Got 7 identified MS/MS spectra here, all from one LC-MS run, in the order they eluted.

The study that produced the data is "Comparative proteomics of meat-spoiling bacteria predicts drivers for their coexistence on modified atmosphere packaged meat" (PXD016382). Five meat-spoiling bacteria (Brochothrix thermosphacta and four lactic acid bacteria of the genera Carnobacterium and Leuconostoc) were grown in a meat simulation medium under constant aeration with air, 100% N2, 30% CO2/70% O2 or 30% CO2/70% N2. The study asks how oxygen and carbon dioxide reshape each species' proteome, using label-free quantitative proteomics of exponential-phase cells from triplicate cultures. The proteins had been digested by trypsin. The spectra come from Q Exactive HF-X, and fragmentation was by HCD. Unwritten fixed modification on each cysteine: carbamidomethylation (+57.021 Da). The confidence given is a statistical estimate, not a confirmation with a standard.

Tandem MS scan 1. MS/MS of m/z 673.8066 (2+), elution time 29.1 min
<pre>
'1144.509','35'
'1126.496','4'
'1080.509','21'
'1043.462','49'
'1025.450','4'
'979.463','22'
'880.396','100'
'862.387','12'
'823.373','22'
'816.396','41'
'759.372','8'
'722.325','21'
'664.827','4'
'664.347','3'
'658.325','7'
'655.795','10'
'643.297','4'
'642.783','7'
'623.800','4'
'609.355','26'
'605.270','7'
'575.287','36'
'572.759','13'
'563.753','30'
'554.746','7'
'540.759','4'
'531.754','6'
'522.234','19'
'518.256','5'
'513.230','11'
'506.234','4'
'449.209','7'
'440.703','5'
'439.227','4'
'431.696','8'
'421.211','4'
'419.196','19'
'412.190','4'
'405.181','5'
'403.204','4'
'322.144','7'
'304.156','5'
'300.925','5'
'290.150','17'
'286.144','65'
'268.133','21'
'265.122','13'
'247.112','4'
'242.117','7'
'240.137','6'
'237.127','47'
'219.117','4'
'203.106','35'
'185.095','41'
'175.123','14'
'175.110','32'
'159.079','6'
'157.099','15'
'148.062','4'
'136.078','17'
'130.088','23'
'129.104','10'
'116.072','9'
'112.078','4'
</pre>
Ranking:
* TTTYGTM[Oxidation]GVEDR (prob. 0.99)
Annotation:
880.40 y8
286.14 b3-18
1043.46 y9
237.13 int(TY-28)
816.40 y8-64
185.10 b2-18
575.29 y5
1144.51 y10
203.11 b2
175.11 a2
563.75 y10-18(2+)
823.37 y7
979.46 y9-64
722.33 y6
1080.51 y10-64
419.20 y3
522.23 y9(2+)
136.08 Y immonium
290.15 y2
157.10 int(GV)
175.12 y1
572.76 y10(2+)
265.12 int(TY)
862.39 y8-18
513.23 y9-18(2+)
129.10 int(GV-28)
431.70 y8-18(2+)
759.37 y7-64
658.33 y6-64
449.21 b4-18
322.14 int(TYG)
159.08 int(GT)
304.16 b3
440.70 y8(2+)
1126.50 y10-18
412.19 y7(2+)
506.23 b5-18
247.11 int(TY-18)
540.76 y10-64(2+)
1025.45 y9-18

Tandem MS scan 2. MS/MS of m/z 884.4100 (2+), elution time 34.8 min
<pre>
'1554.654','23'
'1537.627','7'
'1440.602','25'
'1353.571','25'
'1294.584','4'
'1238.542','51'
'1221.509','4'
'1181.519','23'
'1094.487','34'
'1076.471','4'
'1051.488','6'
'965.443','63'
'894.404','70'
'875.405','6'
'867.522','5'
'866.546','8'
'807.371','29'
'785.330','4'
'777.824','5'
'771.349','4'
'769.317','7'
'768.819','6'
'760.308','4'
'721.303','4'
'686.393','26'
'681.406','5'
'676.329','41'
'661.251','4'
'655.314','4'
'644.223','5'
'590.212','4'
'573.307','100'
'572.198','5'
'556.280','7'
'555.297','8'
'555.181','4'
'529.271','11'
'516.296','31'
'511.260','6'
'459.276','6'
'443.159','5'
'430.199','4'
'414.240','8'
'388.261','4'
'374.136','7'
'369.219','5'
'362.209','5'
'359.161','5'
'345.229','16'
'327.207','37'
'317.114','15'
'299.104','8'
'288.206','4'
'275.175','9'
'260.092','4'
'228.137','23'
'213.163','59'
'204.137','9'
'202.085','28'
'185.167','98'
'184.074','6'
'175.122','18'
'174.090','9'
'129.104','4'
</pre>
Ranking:
* VINSDGSEASMCGNGLR at M+1 (prob. 0.90)
Annotation:
185.17 a2
894.40 y8
965.44 y9
213.16 b2
1238.54 y12
676.33 y6
327.21 b3
1094.49 y10
516.30 y5
807.37 y7
202.09 int(NS)
1353.57 y13
1440.60 y14
228.14 int(IN)
1554.65 y15
1181.52 y11
175.12 y1
345.23 y3
317.11 int(NSD)
529.27 b5
174.09 int(NS-28)
414.24 b4
299.10 int(NSD-18)
1537.63 y15-17
374.14 int(NSDG)
769.32 y15-17(2+)
459.28 y4
768.82 y15-18(2+)
511.26 b5-18
184.07 int(NS-18)
777.82 y15(2+)
288.21 y2
430.20 int(INSD)
655.31 b7-18
1221.51 y12-17
1076.47 y10-18
260.09 int(SDG)

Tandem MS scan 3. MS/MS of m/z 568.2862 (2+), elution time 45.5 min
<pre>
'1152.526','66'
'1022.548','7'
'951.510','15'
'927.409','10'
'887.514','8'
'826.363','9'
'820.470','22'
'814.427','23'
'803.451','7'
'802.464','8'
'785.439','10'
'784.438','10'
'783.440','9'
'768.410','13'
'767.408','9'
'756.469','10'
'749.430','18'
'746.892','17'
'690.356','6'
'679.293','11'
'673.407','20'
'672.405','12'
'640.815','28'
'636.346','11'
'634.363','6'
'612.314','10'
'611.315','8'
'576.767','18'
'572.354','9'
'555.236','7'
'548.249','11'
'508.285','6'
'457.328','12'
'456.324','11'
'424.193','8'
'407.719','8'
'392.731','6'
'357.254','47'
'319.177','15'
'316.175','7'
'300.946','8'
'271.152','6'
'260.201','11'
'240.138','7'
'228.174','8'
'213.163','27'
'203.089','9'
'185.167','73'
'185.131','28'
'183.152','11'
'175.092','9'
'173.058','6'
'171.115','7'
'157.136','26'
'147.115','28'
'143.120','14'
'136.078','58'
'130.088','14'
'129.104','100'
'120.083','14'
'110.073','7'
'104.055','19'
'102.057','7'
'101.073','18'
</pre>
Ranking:
* GTYPYYMLK (prob. 0.90)
Annotation:
136.08 Y immonium
147.12 y1
814.43 y6
104.06 M immonium
130.09 y1-17
260.20 y2
407.72 y6(2+)

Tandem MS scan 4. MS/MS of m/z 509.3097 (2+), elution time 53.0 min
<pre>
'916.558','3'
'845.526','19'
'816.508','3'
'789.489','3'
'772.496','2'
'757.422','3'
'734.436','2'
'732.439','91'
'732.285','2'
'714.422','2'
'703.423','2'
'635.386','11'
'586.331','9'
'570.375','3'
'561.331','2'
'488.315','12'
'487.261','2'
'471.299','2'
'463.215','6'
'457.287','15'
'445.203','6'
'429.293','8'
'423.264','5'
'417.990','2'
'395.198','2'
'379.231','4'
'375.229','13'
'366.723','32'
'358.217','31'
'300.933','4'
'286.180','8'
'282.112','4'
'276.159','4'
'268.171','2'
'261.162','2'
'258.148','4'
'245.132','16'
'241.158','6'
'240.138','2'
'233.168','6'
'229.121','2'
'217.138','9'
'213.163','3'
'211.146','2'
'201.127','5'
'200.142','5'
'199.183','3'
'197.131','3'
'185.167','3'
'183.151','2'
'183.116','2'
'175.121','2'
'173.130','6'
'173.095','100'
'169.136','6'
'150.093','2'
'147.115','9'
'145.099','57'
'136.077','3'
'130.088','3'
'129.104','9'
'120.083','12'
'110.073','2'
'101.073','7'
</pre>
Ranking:
* TALPFLVEK (prob. 0.99)
Annotation:
173.10 b2
732.44 y6
145.10 a2
366.72 y6(2+)
358.22 int(LPF)
845.53 y7
245.13 int(PF)
457.29 int(PFLV)
375.23 y3
120.08 F immonium
488.32 y4
635.39 y5
147.12 y1
217.14 int(PF-28)
586.33 int(PFLVE)
129.10 y1-18
286.18 b3
233.17 int(FL-28)
423.26 y7(2+)
201.13 int(VE-28)
276.16 y2
258.15 y2-18
916.56 y8
130.09 y1-17
213.16 int(LV)
185.17 int(LV-28)
471.30 int(LPFL)
211.15 int(LP)
261.16 int(FL)
229.12 int(VE)
714.42 y6-18
183.15 int(LP-28)
268.17 b3-18

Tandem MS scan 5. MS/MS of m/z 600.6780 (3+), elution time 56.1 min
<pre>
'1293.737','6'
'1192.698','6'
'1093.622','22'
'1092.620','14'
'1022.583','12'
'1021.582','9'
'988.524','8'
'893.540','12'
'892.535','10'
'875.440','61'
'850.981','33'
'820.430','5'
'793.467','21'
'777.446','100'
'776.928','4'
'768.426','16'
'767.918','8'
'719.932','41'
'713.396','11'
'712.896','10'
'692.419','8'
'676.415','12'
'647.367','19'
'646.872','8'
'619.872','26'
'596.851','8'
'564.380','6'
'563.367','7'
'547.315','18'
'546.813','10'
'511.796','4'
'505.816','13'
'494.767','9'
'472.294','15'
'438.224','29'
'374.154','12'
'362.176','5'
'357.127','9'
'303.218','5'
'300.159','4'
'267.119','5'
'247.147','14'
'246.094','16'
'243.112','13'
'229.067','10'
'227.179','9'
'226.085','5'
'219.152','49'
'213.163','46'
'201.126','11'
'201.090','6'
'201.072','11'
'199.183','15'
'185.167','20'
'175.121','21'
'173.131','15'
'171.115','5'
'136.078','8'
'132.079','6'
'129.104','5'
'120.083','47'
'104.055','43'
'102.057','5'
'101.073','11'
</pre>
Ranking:
* VFDSLLDRGPELIVAR (prob. 0.90)
Annotation:
777.45 y14(2+)
219.15 a2
120.08 F immonium
719.93 y13(2+)
850.98 y15(2+)
619.87 y11(2+)
175.12 y1
247.15 b2
505.82 y9(2+)
676.42 y12(2+)
362.18 b3
102.06 E immonium

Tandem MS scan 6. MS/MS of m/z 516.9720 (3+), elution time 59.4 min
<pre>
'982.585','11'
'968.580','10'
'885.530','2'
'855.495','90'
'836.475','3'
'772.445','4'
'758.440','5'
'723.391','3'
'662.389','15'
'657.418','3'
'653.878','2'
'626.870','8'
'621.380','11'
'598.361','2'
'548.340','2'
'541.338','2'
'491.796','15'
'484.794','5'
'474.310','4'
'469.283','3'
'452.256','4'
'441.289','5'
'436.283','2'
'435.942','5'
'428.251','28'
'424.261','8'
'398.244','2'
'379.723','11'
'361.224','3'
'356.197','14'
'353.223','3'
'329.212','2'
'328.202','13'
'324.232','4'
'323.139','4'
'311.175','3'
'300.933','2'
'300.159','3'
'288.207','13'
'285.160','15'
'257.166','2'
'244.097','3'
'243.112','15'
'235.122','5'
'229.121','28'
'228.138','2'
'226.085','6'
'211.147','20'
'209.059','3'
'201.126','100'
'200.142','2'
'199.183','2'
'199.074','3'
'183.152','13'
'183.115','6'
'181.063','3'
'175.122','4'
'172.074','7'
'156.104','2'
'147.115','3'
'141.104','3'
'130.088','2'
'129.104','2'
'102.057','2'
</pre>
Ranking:
* ENPLIPLDFHLIK (prob. 0.90)
Annotation:
491.80 y8(2+)
982.59 y8
226.09 b2-18
435.94 y11(3+)
323.14 b3-18
772.45 y6
244.10 b2
147.12 y1
657.42 y5
885.53 y7
548.34 y9(2+)
329.21 y5(2+)
102.06 a1
129.10 y1-18
130.09 y1-17
Looks chimeric with: DLAGNLLPHFISVR, 3+, precursor 517.97. Ions: y1 175.12, b2 229.12, b3 300.16, y3 361.22, y4 474.31, y5 621.38, y6 758.44, y7 855.50, y8 968.58

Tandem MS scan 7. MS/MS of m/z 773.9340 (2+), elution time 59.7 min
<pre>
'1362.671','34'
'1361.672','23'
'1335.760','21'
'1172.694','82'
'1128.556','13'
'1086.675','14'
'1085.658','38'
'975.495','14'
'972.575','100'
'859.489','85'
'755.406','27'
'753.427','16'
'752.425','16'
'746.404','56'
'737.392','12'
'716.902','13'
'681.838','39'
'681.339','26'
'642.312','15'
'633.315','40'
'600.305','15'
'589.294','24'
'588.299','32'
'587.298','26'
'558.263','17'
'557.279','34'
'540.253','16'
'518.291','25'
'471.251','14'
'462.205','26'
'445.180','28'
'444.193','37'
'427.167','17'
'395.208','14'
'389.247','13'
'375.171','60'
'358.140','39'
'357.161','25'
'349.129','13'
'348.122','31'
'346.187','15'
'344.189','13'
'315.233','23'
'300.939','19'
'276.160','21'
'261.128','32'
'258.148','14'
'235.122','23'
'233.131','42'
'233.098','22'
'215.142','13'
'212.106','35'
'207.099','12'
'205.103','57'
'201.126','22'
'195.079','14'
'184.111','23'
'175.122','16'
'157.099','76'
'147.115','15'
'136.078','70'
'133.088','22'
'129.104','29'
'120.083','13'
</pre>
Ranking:
* NPYSIILLDEIEK (prob. 0.99)
Annotation:
972.58 y8
859.49 y7
1172.69 y10
136.08 Y immonium
375.17 b3
746.40 y6
233.13 int(PY-28)
633.32 y5
358.14 b3-17
1085.66 y9
444.19 b4-18
212.11 b2
557.28 b5-18
261.13 int(PY)
129.10 y1-18
445.18 b4-17
462.21 b4
518.29 y4
357.16 b3-18
184.11 a2
201.13 int(SI)
1335.76 y11
276.16 y2
558.26 b5-17
147.12 y1
195.08 b2-17
471.25 int(LLDE)
258.15 y2-18
389.25 y3